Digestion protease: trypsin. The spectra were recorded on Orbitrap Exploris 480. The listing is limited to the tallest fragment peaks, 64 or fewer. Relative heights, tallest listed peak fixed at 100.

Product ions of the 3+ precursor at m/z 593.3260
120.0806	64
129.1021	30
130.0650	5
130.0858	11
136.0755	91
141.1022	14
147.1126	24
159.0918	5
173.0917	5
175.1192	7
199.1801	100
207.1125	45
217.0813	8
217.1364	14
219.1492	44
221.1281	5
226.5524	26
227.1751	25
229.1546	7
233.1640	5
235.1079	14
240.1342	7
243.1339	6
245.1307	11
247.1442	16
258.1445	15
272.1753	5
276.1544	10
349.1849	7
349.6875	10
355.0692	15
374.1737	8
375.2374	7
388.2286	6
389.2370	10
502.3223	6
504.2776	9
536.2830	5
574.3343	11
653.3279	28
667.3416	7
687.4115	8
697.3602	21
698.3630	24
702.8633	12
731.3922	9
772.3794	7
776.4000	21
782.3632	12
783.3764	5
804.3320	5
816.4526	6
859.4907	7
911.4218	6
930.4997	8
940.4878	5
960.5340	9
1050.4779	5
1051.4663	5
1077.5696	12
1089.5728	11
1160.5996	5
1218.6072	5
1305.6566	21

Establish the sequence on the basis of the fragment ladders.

The precursor at m/z 593.3260 with charge 3+ has a neutral mass of 1776.956 Da.

Take water plus a proton (19.018) as the start and read the y series from the C-terminus:
y1 147.1126: +128.0948 = K
y2 276.1544: +129.0418 = E
y3 389.2370: +113.0826 = L/I
y4 502.3223: +113.0853 = L/I
y6 731.3922: +229.0699 = perhaps D + N (order unknown)
y7 859.4907: +128.0985 = K
y8 960.5340: +101.0433 = T
y9 1089.5728: +129.0388 = E
y10 1218.6072: +129.0344 = E
y11 1305.6566: +87.0494 = S
From the last y ion up to MH+: 472.31 = a stretch of undetermined residues

Combined: <gap 472.31>SEETK<gap 229.0699>LLEK. These steps give only the mass of each gap. Each L may be isoleucine.

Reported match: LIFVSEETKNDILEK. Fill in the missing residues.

472.31 Da is LIFV, whose residues add up to 472.305.
229.0699 Da is ND, whose residues add up to 229.070.
Its calculated mass is 1776.951 Da, and the precursor gives 1776.956.

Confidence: 0.99
Assigned peaks: 147.1126 [y1 +K] | 276.1544 [y2 +E] | 389.2370 [y3 +L] | 502.3223 [y4 +I] | 731.3922 [y6 +ND] | 859.4907 [y7 +K] | 960.5340 [y8 +T] | 1089.5728 [y9 +E] | 1218.6072 [y10 +E] | 1305.6566 [y11 +S] | 653.3279 [y11 2+] | 702.8633 [y12 2+ +V] | 776.4000 [y13 2+ +F] | 227.1751 [b2 +LI] | 129.1021 [y1-H2O] | 130.0858 [y1-NH3] | 258.1445 [y2-H2O] | 536.2830 [y9-H2O 2+] | 199.1801 [a2] | 217.0813 [SE internal] | 219.1492 [FV-CO internal] | 243.1339 [LE internal] | 247.1442 [FV internal] | 120.0806 [F immonium]
Further peaks fit a co-eluting peptide: AYATFM(ox)FNELGDRVK, charge 3, m/z 593.29; its peaks: 235.1079 [b2] | 687.4115 [y6] | 816.4526 [y7] | 930.4997 [y8] | 1077.5696 [y9]